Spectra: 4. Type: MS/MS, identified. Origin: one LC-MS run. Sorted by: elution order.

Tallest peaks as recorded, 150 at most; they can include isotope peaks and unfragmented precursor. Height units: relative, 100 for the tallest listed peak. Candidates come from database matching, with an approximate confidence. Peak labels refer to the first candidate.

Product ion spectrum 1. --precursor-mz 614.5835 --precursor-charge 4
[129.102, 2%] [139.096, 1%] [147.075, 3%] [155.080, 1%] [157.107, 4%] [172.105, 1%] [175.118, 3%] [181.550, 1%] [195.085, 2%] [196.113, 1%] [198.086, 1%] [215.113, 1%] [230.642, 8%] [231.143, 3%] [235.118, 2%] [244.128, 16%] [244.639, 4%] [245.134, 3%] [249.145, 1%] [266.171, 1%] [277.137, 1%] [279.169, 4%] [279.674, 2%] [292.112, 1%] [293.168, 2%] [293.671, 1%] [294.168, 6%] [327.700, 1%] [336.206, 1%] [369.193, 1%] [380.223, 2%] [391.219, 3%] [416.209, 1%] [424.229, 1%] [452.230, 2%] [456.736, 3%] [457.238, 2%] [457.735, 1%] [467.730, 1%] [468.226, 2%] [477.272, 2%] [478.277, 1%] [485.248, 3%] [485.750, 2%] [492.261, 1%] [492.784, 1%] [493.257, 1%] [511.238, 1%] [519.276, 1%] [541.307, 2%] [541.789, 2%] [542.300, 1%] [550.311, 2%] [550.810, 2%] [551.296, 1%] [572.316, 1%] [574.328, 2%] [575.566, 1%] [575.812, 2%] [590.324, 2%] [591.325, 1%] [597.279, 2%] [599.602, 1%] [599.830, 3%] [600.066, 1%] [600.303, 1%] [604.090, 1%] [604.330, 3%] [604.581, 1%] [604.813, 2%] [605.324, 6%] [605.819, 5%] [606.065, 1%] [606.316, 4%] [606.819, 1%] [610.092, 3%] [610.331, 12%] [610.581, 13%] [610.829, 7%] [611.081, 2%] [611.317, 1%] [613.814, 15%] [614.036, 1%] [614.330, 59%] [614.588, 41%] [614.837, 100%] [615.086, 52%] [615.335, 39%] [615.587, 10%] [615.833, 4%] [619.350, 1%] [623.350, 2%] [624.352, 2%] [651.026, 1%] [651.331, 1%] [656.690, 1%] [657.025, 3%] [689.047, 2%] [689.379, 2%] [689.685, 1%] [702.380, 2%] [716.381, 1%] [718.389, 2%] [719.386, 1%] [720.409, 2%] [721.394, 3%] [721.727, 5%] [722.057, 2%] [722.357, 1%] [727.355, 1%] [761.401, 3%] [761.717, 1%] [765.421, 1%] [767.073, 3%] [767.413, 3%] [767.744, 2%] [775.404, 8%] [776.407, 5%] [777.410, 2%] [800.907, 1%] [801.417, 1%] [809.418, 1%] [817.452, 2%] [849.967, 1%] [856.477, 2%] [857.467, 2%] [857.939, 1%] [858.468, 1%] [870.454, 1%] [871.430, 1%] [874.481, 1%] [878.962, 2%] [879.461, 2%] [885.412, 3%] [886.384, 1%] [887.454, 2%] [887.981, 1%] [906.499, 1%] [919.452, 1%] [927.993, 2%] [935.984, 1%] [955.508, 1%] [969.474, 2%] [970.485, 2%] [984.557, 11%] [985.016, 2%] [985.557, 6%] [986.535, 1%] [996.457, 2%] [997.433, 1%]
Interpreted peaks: 157.107 y1-H2O, 175.118 y1, 196.113 b3++, 244.639 b4++, 266.171 a2, 277.137 b2-NH3, 293.168 b5++, 293.671 b5++ 13C, 294.168 b2, 369.193 y3, 391.219 b3, 519.276 b9-NH3++, 610.092 precursor-H2O++++, 610.331 precursor-NH3++++, 610.581 precursor-NH3++++ 13C, 610.829 precursor-NH3++++ 13C2, 611.081 precursor-NH3++++ 13C3, 614.588 precursor++++, 614.837 precursor++++ 13C, 615.086 precursor++++ 13C2, 615.335 precursor++++ 13C3, 656.690 y16+++, 657.025 y16+++ 13C, 689.047 y17+++, 689.379 y17+++ 13C, 721.394 y18+++, 721.727 y18+++ 13C, 722.057 y18+++ 13C2, 765.421 y12++, 767.073 y19+++, 767.413 y19+++ 13C, 767.744 y19+++ 13C2, 878.962 b15-H2O++, 879.461 b15-H2O++ 13C, 887.981 b15++
Top hit: RHPPPPPFQNQQRPPRRGHR, probability 90%
Bonds covered: 9 of 19
Observed mass: 2454.305 Da

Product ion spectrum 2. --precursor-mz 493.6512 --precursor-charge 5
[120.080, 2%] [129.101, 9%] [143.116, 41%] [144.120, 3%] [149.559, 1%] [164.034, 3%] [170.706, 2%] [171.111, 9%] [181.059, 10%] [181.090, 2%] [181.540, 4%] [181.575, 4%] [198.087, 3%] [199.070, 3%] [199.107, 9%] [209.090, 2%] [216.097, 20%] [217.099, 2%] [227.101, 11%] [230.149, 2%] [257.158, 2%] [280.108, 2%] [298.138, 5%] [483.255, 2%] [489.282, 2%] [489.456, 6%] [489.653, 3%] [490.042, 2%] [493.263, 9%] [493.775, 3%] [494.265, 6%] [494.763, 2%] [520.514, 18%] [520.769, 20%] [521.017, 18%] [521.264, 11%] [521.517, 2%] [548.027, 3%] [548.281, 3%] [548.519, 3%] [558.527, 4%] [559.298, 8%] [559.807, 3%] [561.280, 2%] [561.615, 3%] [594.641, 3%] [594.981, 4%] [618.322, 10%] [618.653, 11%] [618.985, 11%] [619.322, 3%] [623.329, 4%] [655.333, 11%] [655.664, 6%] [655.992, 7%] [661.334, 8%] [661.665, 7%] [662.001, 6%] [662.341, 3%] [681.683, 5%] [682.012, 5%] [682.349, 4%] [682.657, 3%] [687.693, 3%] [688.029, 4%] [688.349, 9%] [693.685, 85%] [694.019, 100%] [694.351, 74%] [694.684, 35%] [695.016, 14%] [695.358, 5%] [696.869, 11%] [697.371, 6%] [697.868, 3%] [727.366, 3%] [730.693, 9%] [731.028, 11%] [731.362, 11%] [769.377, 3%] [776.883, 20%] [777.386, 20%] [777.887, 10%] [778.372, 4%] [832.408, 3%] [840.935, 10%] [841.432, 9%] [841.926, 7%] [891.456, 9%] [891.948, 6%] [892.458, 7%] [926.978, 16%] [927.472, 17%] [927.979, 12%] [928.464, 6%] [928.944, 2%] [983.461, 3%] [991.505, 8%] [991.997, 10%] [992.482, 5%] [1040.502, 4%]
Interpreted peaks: 120.080 imm F, 143.116 a2, 144.120 a2 13C, 171.111 b2, 198.087 internal SQ-H2O, 199.107 internal PE-CO, 209.090 internal PE-H2O, 216.097 internal SQ, 217.099 internal SQ 13C, 227.101 internal PE, 230.149 a3, 298.138 internal PEA, 483.255 b5, 490.042 precursor-H2O^5, 559.298 y8++, 594.641 y13+++, 594.981 y13+++ 13C, 618.322 y14+++, 618.653 y14+++ 13C, 618.985 y14+++ 13C2, 619.322 y14+++ 13C3, 623.329 y9++, 661.334 y15+++, 661.665 y15+++ 13C, 662.001 y15+++ 13C2, 662.341 y15+++ 13C3, 688.349 y10-NH3++, 693.685 y16+++, 694.019 y16+++ 13C, 694.351 y16+++ 13C2, 694.684 y16+++ 13C3, 696.869 y10++, 697.371 y10++ 13C, 697.868 y10++ 13C2, 776.883 y11++, 777.386 y11++ 13C, 777.887 y11++ 13C2, 832.408 y12-NH3++, 840.935 y12++, 841.432 y12++ 13C, 841.926 y12++ 13C2, 891.456 y13++, 926.978 y14++, 927.472 y14++ 13C, 927.979 y14++ 13C2, 991.505 y15++
Top hit: AVSQPEATKC(cam)FQWQRNMRKV, probability 99%
Bonds covered: 10 of 19
Observed mass: 2463.220 Da

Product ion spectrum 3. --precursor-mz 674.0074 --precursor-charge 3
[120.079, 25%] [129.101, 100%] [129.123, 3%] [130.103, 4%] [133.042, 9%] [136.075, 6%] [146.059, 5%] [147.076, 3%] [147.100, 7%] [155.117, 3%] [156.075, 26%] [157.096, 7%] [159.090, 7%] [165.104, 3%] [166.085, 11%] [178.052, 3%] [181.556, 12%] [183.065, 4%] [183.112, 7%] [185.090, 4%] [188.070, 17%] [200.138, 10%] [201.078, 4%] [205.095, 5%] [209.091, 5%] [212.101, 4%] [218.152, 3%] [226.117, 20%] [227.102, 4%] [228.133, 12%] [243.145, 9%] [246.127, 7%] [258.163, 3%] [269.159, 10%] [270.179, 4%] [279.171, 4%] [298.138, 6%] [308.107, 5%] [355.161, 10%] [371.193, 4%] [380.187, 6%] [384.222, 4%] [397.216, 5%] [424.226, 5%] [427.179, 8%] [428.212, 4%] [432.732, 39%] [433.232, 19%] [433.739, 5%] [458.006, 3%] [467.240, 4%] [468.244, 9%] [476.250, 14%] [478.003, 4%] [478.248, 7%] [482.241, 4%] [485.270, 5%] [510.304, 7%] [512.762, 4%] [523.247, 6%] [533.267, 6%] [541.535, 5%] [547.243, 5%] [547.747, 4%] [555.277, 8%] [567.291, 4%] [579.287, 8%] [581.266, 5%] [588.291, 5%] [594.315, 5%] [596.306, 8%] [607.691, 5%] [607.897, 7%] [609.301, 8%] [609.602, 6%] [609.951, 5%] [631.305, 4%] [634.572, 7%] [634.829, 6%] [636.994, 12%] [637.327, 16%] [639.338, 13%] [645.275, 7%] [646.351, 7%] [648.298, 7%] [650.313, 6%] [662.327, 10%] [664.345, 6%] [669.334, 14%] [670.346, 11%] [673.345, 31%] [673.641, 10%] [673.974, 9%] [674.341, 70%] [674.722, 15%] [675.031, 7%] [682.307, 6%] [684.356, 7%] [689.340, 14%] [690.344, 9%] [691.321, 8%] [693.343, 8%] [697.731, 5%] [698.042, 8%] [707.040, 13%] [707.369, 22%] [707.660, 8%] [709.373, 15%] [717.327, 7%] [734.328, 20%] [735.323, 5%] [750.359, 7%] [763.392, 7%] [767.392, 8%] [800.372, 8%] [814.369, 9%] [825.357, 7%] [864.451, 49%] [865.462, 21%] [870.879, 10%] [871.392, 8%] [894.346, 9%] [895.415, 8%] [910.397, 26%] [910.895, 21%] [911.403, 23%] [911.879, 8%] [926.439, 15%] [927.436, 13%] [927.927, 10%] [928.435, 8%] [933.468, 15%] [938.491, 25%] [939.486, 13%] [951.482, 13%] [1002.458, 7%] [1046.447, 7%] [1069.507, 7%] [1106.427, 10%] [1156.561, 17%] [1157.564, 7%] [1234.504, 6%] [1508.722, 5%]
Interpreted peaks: 129.101 a2, 130.103 a2 13C, 156.075 y1, 157.096 b2, 269.159 y2, 270.179 b3, 298.138 internal PEA, 355.161 internal PQE, 380.187 y3-NH3, 384.222 b4, 397.216 y3, 424.226 y7-NH3++, 427.179 internal PEAE, 432.732 y7++, 433.232 y7++ 13C, 467.240 y8-H2O++, 468.244 internal PQEL, 476.250 y8++, 510.304 y4, 639.338 y5, 750.359 y6-NH3, 767.392 y6, 864.451 y7, 933.468 y8-H2O, 938.491 b9, 951.482 y8, 1069.507 b10, 1156.561 b11, 1157.564 b11 13C, 1508.722 y13
Top hit: GVINKPEAEMSPQELQLH, probability 99%
Bonds covered: 13 of 17
Observed mass: 2019.000 Da

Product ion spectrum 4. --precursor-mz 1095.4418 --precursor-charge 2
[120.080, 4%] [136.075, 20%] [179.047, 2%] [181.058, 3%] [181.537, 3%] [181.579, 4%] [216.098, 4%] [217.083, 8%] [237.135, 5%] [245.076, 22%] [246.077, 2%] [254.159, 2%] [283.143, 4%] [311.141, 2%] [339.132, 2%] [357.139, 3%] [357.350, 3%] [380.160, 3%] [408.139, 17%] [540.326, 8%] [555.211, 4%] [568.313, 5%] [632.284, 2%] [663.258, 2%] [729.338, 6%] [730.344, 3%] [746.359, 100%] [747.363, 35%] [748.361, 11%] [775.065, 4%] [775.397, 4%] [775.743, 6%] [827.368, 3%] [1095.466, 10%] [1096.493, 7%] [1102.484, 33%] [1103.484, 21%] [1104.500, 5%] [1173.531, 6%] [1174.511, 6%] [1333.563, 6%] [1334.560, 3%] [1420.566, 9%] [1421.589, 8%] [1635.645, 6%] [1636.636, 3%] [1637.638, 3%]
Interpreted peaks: 120.080 imm F, 136.075 imm Y, 179.047 y1, 216.098 internal SQ, 217.083 a2, 245.076 b2, 246.077 b2 13C, 254.159 internal PR, 357.139 internal PGSD, 408.139 b3, 555.211 b4, 632.284 y5-NH3, 729.338 y6-NH3, 730.344 y6-NH3 13C, 746.359 y6, 747.363 y6 13C, 748.361 y6 13C2, 1102.484 y10, 1103.484 y10 13C, 1173.531 y11, 1333.563 y12, 1334.560 y12 13C
Top hit: DEYFSQSC(cam)APGSDPRSNLC(cam), probability 90%
Bonds covered: 8 of 18
Observed mass: 2188.869 Da

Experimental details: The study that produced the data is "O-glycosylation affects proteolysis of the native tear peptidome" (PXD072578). Organism: Homo sapiens. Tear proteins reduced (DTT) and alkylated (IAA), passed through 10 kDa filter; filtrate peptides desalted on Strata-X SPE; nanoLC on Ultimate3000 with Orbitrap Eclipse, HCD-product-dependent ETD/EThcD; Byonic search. Sample conditions: material: tear fluid; extract: endogenous peptides (10 kDa filtrate). Digestion: none; peptides measured without protease treatment. Instrument: Orbitrap Eclipse, HCD.